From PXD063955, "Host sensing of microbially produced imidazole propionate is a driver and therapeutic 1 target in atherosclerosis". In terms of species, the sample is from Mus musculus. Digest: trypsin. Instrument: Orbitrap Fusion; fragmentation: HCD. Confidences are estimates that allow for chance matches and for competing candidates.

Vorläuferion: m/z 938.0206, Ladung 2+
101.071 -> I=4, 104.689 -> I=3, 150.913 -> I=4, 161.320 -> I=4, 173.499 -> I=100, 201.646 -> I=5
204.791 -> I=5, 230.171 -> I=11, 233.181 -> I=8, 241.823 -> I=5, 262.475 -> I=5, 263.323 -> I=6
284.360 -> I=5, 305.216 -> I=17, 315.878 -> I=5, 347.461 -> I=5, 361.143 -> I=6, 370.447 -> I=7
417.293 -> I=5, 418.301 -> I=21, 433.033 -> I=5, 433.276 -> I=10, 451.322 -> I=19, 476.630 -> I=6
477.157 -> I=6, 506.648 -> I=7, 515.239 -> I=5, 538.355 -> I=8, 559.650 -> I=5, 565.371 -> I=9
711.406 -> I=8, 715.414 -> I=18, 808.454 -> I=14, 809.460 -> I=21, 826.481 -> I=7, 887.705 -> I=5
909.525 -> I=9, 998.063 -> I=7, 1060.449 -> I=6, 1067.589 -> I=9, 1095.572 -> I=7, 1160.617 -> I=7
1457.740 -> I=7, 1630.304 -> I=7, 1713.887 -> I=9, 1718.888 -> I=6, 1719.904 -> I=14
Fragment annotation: y(1) +K[TMTpro] 451.322; y(2) +S 538.355; y(5) +ELE 909.525; y(7) +SA 1067.589; y(10) +FQD 1457.740; b(1) +[TMTpro]-I 418.301; b(2) +F 565.371; b(4) +QD 808.454; b(7) +SAE 1095.572; Q immonium 101.071; whole tag 305.216
First choice: [TMTpro]-IFQDSAELESK[TMTpro] [very high, 99%]
Mods: a TMTpro tag on the N-terminus and a TMTpro tag on K11
Formula: C71[13C]14H137N15[15N]4O27
Calculated monoisotopic mass: 1874.0282 Da
Precursor error: -0.8 ppm
Share of listed intensity explained: 26%
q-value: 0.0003
From protein: Ribonucleoside-diphosphate reductase subunit M2 (Rrm2, P11157)
Observed mass: 1874.027 Da